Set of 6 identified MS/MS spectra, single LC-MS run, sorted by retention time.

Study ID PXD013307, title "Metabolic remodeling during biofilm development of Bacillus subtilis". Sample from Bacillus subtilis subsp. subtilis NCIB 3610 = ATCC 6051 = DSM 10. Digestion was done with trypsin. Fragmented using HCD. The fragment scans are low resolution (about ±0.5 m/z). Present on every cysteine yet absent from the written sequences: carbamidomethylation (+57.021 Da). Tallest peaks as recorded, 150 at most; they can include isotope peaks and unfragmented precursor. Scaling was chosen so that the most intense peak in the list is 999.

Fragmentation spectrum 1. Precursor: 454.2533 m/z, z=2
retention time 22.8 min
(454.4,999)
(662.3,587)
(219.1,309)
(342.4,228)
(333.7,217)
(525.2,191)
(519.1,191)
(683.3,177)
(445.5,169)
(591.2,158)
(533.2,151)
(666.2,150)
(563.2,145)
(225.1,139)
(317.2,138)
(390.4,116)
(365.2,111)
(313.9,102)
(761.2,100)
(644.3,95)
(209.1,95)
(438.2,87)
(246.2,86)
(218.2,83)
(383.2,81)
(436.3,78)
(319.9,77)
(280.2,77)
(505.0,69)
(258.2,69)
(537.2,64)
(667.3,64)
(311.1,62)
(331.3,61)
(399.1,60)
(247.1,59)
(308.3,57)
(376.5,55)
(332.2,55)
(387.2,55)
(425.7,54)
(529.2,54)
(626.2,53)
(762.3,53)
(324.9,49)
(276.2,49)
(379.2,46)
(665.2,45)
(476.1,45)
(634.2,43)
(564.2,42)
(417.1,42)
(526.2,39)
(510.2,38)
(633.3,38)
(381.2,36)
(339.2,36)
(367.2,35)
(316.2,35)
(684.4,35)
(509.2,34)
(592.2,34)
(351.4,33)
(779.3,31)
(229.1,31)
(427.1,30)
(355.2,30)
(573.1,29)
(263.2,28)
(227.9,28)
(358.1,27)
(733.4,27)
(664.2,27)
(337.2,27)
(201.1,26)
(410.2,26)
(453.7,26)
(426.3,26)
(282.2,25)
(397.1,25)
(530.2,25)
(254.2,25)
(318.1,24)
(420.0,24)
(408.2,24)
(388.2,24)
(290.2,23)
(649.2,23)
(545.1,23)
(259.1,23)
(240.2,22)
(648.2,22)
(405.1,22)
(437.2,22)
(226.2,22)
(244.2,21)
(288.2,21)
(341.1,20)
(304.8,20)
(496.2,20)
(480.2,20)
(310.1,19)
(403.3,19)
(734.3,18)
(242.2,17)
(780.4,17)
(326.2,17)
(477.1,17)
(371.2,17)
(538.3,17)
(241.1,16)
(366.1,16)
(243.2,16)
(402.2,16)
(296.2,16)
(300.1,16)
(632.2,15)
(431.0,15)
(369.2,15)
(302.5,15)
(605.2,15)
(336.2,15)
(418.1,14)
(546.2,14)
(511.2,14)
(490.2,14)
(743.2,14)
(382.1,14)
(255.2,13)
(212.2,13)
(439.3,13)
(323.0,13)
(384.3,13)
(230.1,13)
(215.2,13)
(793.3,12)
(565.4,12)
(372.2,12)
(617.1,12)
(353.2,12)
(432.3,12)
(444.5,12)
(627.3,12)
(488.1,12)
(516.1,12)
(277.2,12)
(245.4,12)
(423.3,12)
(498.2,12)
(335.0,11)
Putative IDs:
#1 [-17.0265]-QLGTAHAVK (confidence 99%)
Formula: C40H66N12O12
Calculated monoisotopic mass: 906.4923 Da
Protein's organism: Bacillus subtilis
Ion assignments:
- 246.2: y2 +VK
- 317.2: y3 +A
- 525.2: y5 +AH
- 626.2: y6 +T
- 313.9: y6^2
- 683.3: y7 +G
- 342.4: y7^2
- 225.1: b2 +[-17.0265]-QL
- 282.2: b3 +G
- 383.2: b4 +T
- 591.2: b6 +AH
- 662.3: b7 +A
- 761.2: b8 +V
- 365.2: b4-18
- 644.3: b7-18
- 445.5: precursor-18^2
- 366.1: b4-18 isotope
- 384.3: b4 isotope
- 526.2: y5 isotope
- 592.2: b6 isotope
- 627.3: y6 isotope
- 684.4: y7 isotope
- 762.3: b8 isotope

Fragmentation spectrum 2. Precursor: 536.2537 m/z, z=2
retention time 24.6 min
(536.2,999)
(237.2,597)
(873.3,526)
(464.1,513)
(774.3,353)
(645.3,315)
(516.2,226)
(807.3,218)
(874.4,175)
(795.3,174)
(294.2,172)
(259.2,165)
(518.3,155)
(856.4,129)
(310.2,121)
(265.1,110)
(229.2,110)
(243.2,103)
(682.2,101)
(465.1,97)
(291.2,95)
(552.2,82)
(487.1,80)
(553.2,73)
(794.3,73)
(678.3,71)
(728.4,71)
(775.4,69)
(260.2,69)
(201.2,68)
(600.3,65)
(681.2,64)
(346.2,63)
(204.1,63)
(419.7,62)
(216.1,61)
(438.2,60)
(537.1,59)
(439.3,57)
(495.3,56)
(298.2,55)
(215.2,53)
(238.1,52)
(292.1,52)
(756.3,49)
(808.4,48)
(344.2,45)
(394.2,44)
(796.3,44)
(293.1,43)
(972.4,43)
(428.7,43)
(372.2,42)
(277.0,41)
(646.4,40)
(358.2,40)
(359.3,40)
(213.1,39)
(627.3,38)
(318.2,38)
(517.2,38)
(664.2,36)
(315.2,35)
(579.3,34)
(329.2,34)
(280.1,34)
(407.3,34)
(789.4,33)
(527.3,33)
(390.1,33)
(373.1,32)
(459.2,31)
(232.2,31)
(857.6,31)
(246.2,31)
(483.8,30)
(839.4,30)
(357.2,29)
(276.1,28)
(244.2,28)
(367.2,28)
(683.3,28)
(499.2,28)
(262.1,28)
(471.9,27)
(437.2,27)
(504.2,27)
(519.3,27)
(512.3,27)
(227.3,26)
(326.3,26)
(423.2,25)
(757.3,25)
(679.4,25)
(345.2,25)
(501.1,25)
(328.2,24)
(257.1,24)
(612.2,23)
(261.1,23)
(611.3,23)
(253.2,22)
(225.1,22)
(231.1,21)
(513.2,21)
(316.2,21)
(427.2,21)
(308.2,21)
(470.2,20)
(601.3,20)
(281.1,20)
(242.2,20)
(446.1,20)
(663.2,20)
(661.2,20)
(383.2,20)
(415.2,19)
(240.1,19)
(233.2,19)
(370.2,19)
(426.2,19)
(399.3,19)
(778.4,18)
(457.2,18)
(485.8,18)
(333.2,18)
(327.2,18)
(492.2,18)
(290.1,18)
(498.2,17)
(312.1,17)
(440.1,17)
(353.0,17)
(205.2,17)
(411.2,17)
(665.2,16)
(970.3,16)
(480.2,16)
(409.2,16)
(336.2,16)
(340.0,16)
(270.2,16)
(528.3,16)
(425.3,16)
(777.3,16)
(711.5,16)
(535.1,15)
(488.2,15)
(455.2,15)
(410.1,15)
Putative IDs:
#1 TYEVDPGYK (confidence 99%)
Formula: C49H70N10O17
Calculated monoisotopic mass: 1070.4920 Da
Ion assignments:
- 310.2: y2 +YK
- 367.2: y3 +G
- 464.1: y4 +P
- 579.3: y5 +D
- 678.3: y6 +V
- 807.3: y7 +E
- 265.1: b2 +TY
- 394.2: b3 +E
- 237.2: a2
- 465.1: y4 isotope
- 679.4: y6 isotope
- 808.4: y7 isotope

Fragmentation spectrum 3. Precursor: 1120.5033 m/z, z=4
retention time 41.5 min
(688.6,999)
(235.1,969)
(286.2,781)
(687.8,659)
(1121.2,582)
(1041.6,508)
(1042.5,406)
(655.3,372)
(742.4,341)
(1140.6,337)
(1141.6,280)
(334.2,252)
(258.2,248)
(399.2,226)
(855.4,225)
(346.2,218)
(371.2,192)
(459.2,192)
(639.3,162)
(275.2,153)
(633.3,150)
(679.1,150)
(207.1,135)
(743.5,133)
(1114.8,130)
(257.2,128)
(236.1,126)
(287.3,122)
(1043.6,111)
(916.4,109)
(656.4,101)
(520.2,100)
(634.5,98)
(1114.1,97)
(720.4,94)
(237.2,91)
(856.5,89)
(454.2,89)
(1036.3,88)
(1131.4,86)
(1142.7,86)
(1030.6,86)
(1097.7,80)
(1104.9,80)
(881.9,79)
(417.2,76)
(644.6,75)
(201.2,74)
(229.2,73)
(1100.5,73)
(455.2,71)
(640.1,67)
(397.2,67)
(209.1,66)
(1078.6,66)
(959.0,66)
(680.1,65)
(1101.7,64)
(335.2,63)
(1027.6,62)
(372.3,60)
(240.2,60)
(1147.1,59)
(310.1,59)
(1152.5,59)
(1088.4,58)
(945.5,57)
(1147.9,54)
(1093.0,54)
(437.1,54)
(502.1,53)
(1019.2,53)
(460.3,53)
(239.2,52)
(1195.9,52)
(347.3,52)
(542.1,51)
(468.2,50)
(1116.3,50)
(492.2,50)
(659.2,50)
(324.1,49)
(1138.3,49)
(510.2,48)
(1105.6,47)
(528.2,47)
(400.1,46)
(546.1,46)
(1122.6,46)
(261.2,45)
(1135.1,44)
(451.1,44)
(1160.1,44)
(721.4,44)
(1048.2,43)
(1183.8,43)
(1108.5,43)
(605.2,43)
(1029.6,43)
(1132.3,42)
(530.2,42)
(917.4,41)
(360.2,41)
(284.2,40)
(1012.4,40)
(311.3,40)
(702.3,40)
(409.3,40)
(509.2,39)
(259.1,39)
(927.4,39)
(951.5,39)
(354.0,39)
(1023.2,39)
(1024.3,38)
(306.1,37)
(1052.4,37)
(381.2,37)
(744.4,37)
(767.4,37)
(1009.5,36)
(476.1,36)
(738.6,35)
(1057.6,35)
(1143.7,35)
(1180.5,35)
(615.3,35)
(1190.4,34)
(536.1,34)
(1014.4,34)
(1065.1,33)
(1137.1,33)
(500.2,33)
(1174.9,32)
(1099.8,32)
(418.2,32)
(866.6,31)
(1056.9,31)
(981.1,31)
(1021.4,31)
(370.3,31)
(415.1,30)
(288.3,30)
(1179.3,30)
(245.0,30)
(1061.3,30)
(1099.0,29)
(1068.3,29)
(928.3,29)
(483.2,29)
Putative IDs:
#1 GIDLMEGSEEEHEEHDHGEHEHSHAMDPHVWLSPVLAQK (confidence 90%)
Formula: C191H280N56O66S2
Calculated monoisotopic mass: 4477.9717 Da
Protein's organism: Bacillus subtilis
Ion assignments:
- 275.2: y2 +QK
- 346.2: y3 +A
- 459.2: y4 +L
- 655.3: y6 +PV
- 742.4: y7 +S
- 855.4: y8 +L
- 1041.6: y9 +W
- 1140.6: y10 +V
- 639.3: y11^2 +H
- 687.8: y12^2 +P
- 286.2: b3 +GID
- 399.2: b4 +L
- 530.2: b5 +M
- 659.2: b6 +E
- 1061.3: b10
- 1190.4: b11 +E
- 257.2: y2-18
- 381.2: b4-18
- 371.2: a4
- 258.2: a3 or y2-17
- 400.1: b4 isotope
- 460.3: y4 isotope
- 656.4: y6 isotope
- 743.5: y7 isotope
- 856.5: y8 isotope
- 1042.5: y9 isotope
- 1141.6: y10 isotope

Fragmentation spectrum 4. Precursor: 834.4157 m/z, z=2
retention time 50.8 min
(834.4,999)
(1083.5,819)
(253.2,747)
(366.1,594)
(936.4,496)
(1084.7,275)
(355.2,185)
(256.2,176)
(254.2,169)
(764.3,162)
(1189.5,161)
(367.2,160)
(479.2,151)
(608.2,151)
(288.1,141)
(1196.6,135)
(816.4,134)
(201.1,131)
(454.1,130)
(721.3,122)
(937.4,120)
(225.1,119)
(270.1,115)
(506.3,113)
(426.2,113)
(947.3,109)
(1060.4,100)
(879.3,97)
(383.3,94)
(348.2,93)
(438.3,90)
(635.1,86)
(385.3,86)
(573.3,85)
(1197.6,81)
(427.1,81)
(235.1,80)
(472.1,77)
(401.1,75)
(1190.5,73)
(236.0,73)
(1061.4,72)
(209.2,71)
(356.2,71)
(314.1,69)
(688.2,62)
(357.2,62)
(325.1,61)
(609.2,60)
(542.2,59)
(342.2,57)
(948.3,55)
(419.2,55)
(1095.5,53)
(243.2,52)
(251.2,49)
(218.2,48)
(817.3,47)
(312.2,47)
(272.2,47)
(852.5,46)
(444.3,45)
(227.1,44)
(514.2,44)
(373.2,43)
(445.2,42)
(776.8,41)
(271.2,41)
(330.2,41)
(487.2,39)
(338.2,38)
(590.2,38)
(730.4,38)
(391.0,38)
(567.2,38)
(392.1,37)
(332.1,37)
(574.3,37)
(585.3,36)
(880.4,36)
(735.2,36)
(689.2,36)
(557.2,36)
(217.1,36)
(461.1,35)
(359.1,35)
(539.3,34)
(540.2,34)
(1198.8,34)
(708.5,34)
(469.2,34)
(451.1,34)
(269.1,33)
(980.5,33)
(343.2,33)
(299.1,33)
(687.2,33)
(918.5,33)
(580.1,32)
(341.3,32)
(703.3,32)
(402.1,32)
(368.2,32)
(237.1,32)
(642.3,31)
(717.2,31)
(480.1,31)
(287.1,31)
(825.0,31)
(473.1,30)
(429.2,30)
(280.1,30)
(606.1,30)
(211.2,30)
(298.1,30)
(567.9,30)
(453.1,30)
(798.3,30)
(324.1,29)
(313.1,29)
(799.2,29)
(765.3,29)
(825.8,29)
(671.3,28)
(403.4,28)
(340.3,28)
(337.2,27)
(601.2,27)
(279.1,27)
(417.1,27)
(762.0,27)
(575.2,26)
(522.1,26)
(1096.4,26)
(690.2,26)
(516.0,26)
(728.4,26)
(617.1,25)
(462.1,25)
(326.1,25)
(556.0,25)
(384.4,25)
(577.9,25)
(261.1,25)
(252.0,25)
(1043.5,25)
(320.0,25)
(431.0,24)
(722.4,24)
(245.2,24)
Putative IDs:
#1 DHLLELMQDFAHAK (confidence 99%)
Formula: C74H114N20O22S
Calculated monoisotopic mass: 1666.8137 Da
Protein's organism: Bacillus subtilis
Ion assignments:
- 218.2: y2 +AK
- 355.2: y3 +H
- 426.2: y4 +A
- 573.3: y5 +F
- 816.4: y7 +QD
- 947.3: y8 +M
- 1060.4: y9 +L
- 1189.5: y10 +E
- 253.2: b2 +DH
- 366.1: b3 +L
- 479.2: b4 +L
- 608.2: b5 +E
- 721.3: b6 +L
- 980.5: b8 +MQ
- 1095.5: b9 +D
- 201.1: y2-17
- 337.2: y3-18
- 671.3: y6-17
- 798.3: y7-18
- 1043.5: y9-17
- 235.1: b2-18
- 348.2: b3-18
- 590.2: b5-18
- 225.1: a2
- 367.2: b3 isotope
- 480.1: b4 isotope
- 574.3: y5 isotope
- 609.2: b5 isotope
- 722.4: b6 isotope
- 817.3: y7 isotope
- 948.3: y8 isotope
- 1061.4: y9 isotope
- 1096.4: b9 isotope
- 1190.5: y10 isotope

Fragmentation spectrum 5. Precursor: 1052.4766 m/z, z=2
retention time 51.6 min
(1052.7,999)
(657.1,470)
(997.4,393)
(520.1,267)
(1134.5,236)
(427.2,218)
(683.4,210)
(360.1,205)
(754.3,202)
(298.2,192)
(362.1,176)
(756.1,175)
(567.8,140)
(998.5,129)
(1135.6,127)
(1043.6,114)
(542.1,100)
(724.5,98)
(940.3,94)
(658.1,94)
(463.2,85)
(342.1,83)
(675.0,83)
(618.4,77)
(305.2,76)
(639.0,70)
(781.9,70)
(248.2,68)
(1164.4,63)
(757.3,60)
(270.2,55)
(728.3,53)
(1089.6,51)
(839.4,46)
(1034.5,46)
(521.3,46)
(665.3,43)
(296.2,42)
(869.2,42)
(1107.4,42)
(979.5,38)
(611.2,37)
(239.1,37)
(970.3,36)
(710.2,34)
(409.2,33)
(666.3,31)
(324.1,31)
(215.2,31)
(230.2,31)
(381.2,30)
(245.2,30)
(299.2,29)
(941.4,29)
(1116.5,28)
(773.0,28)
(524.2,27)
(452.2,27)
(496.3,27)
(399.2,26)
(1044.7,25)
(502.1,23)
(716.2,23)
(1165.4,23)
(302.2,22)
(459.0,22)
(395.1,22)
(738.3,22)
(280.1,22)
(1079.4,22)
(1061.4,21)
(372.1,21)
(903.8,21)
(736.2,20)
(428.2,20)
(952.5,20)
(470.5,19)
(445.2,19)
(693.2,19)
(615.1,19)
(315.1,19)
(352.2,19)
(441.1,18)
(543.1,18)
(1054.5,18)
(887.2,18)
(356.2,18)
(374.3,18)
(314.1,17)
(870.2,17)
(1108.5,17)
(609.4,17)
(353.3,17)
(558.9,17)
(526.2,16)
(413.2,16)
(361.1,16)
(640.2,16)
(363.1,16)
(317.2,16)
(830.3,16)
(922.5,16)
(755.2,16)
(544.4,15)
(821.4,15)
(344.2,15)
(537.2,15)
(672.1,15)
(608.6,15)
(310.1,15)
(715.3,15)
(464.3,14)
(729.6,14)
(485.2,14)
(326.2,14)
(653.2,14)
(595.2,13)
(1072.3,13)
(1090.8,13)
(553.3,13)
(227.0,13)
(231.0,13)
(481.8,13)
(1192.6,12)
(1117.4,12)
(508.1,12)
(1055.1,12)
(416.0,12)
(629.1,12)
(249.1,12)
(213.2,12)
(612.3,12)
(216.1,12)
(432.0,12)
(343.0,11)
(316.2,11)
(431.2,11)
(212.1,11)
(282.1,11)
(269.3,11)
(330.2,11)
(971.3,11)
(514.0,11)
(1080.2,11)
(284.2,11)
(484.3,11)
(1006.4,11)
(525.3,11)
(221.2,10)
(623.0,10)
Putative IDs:
#1 [-17.0265]-QWEDDVLTHGWAYGTGGTK (confidence 99%)
Formula: C95H130N24O31
Calculated monoisotopic mass: 2102.9334 Da
Protein's organism: Bacillus subtilis
Ion assignments:
- 248.2: y2 +TK
- 305.2: y3 +G
- 362.1: y4 +G
- 463.2: y5 +T
- 520.1: y6 +G
- 683.4: y7 +Y
- 754.3: y8 +A
- 940.3: y9 +W
- 997.4: y10 +G
- 1134.5: y11 +H
- 567.8: y11^2
- 618.4: y12^2 +T
- 675.0: y13^2 +L
- 724.5: y14^2 +V
- 781.9: y15^2 +D
- 839.4: y16^2 +D
- 298.2: b2 +[-17.0265]-QW
- 427.2: b3 +E
- 542.1: b4 +D
- 657.1: b5 +D
- 756.1: b6 +V
- 869.2: b7 +L
- 970.3: b8 +T
- 1107.4: b9 +H
- 1164.4: b10 +G
- 665.3: y7-18
- 1116.5: y11-18
- 280.1: b2-18
- 409.2: b3-18
- 524.2: b4-18
- 639.0: b5-18
- 270.2: a2
- 399.2: a3
- 728.3: a6
- 1043.6: precursor-18^2
- 363.1: y4 isotope
- 428.2: b3 isotope
- 464.3: y5 isotope
- 521.3: y6 isotope
- 525.3: b4-18 isotope
- 543.1: b4 isotope
- 658.1: b5 isotope
- 755.2: y8 isotope
- 757.3: b6 isotope
- 870.2: b7 isotope
- 941.4: y9 isotope
- 971.3: b8 isotope
- 998.5: y10 isotope
- 1108.5: b9 isotope
- 1117.4: y11-18 isotope
- 1135.6: y11 isotope
- 1165.4: b10 isotope

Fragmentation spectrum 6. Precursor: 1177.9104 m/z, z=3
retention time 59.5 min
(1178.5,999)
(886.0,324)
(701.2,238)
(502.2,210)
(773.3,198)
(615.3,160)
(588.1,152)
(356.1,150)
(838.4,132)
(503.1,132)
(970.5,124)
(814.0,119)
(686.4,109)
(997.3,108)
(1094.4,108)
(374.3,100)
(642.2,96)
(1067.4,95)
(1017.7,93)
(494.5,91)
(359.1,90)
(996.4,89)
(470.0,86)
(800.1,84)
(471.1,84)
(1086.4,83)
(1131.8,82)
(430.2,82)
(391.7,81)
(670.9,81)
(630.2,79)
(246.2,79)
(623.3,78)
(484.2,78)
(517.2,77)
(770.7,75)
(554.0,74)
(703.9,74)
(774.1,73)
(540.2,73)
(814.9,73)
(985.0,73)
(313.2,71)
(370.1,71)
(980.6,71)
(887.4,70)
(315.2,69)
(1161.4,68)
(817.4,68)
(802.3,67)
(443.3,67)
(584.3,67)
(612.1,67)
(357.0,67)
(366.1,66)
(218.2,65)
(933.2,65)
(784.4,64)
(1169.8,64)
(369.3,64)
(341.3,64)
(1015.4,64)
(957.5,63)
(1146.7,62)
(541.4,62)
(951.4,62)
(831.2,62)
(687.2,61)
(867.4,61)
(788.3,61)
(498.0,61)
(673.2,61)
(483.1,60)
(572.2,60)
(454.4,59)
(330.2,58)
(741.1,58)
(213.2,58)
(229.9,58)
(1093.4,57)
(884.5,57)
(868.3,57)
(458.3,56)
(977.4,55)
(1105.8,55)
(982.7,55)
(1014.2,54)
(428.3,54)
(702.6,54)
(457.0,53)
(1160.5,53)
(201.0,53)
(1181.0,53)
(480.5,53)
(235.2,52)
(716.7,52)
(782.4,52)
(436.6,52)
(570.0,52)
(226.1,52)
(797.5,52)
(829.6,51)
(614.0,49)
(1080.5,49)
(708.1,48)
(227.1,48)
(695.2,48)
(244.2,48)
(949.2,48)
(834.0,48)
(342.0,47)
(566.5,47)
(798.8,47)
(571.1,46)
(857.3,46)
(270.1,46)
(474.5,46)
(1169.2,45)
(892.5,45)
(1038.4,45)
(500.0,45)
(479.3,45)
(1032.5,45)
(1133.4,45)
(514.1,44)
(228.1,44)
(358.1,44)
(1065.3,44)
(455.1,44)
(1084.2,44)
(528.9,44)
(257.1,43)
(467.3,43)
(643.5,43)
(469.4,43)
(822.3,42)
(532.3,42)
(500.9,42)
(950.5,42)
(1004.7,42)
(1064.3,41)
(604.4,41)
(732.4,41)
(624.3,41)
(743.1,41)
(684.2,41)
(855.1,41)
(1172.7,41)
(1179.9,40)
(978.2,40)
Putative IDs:
#1 TVPQGM[+15.9949]SALLAFNPDQEAEANEANMLSAIQQVK (confidence 90%)
Formula: C150H243N41O53S2
Calculated monoisotopic mass: 3530.7021 Da
Protein's organism: Bacillus subtilis
Ion assignments:
- 246.2: y2 +VK
- 374.3: y3 +Q
- 502.2: y4 +Q
- 615.3: y5 +I
- 686.4: y6 +A
- 773.3: y7 +S
- 201.0: b2 +TV
- 483.1: b5 +PQG
- 630.2: b6 +M[+15.9949]
- 788.3: b8 +SA
- 356.1: y3-18
- 774.1: y7 isotope